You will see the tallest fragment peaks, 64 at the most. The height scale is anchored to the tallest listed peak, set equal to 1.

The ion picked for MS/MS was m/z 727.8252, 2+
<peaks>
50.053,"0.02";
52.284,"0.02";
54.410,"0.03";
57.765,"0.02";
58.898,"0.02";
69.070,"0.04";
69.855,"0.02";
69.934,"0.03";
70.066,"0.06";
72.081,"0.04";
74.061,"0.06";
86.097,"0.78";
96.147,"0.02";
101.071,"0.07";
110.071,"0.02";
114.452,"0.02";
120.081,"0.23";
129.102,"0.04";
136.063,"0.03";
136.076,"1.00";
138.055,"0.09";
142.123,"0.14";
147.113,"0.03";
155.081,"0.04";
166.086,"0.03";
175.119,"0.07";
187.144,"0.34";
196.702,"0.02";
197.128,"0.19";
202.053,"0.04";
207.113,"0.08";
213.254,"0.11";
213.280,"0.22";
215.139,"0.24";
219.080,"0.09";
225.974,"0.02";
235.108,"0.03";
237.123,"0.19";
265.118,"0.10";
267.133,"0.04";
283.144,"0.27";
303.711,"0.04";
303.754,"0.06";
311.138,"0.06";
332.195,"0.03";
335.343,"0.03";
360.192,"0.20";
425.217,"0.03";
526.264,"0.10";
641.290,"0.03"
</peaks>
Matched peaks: 136.076 is immonium Y; 86.097 is immonium L/I; 187.144 is a2; 283.144 is int. YF-CO; 215.139 is b2; 120.081 is immonium F; 360.192 is b3-H2O; 197.128 is b2-H2O; 237.123 is int. TY-CO; 265.118 is int. TY; 526.264 is y4; 207.113 is int. FS-CO; 175.119 is y1; 74.061 is immonium T; 311.138 is int. YF; 235.108 is int. FS; 641.290 is y5; 425.217 is y3
Interpretation: ITYFSDSDTSYR
Posterior probability: 0.90
Mods: none
Calculated mass: 1453.6361 Da
Mass error: -0.2 ppm
Intensity explained: 72%
Bonds covered: 5 of 11
Source protein: Glutamine-binding protein/glutamine transport system permease (FTRO_0060550, A0A3F3HFX7)
Protein positions: 163-174
Measured neutral mass: 1453.636 Da
Order taken from the database: I1-T2, Y3-S7, S10-Y11

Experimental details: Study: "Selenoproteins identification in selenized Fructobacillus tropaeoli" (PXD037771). In terms of species, the sample is from Fructobacillus tropaeoli. Sample conditions: strain: CRL 2034; material: cell-free extract; medium: MRSf; time: 24 h growth; extract: size-exclusion chromatography selenium peak fraction, trypsin digest. Digested with trypsin. Instrument = Q Exactive HF; fragmentation = HCD.